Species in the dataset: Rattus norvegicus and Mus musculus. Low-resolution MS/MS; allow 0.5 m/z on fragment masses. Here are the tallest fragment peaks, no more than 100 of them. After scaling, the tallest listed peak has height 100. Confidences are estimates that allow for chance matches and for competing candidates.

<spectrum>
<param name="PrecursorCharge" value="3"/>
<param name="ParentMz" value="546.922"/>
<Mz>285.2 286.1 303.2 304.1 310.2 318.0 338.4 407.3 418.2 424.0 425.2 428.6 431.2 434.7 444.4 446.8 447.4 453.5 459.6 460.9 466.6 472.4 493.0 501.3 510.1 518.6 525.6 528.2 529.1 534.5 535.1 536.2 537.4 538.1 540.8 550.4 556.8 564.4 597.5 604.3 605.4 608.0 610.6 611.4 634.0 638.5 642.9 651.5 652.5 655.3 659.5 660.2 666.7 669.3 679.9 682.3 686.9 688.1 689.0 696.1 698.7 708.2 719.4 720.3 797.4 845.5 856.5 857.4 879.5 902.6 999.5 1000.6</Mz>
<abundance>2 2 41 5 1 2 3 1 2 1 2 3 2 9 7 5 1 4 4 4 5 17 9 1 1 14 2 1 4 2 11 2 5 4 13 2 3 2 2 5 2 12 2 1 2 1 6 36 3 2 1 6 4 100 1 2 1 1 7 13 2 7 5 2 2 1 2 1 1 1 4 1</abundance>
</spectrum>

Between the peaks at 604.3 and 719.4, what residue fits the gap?
The gap is 115.1, which matches aspartate (D), residue mass 115.0.

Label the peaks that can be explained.
303.2: y2 +QR
604.3: y4 +WD
719.4: y5 +D
493.0: y7++ +KH
608.0: y9++ +DD
651.5: y10++ +S
434.7: y10+++
472.4: y11+++ +L
338.4: b3 +[Dehydrated]-EIL
460.9: b8++
518.6: b9++ +D
669.3: b11++ +WD
540.8: parent-H2O+++
605.4: y4 isotope
720.3: y5 isotope

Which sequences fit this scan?
1. [Dehydrated]-EILSDDKHDWDQR (high, 99%)

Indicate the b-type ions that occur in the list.
b3, b8, b9 and b11.